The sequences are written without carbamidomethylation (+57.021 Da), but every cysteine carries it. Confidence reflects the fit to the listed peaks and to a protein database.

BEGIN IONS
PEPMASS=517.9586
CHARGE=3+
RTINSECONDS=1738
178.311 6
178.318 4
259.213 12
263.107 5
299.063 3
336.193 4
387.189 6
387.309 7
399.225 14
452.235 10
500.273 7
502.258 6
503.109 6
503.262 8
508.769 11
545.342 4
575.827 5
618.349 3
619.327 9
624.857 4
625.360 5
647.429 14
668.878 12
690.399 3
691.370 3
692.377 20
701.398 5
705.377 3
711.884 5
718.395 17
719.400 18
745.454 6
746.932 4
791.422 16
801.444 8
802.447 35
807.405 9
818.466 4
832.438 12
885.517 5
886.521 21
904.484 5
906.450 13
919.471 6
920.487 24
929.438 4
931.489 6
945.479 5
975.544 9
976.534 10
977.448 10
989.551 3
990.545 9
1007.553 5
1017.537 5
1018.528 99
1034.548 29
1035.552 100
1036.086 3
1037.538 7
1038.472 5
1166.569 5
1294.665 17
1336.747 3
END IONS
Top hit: LKKIM(+15.99)DRMTVSTL
P(correct): 99%
PTMs: oxidation on M5
Chemical formula: C66H122N18O20S2
Theoretical neutral mass: 1550.8524 Da
Mass error: +1.0 ppm
Backbone bonds with an ion: 9 of 12
Protein: Protein AMBP (AMBP, P02760)
Stretches of unproven order: I4-M5, R7-T9
Annotated peaks: 259.21 [c2] | 387.31 [c3] | 575.83 [c9^2+] | 625.36 [c10^2+] | 647.43 [c5] | 668.88 [c11^2+] | 711.88 [z12^2+] | 719.40 [c12^2+] | 791.42 [z7] | 906.45 [z8] | 1166.57 [z10] | 1294.67 [z11] | 1336.75 [c11]

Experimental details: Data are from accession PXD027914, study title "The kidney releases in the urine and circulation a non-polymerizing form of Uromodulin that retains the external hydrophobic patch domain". This one is from Homo sapiens. Recorded for this sample: method: Orbitrap Fusion Lumos, chymotrypsin digest, EThcD. The digesting enzyme was chymotrypsin. Fragment ions were generated by EThcD.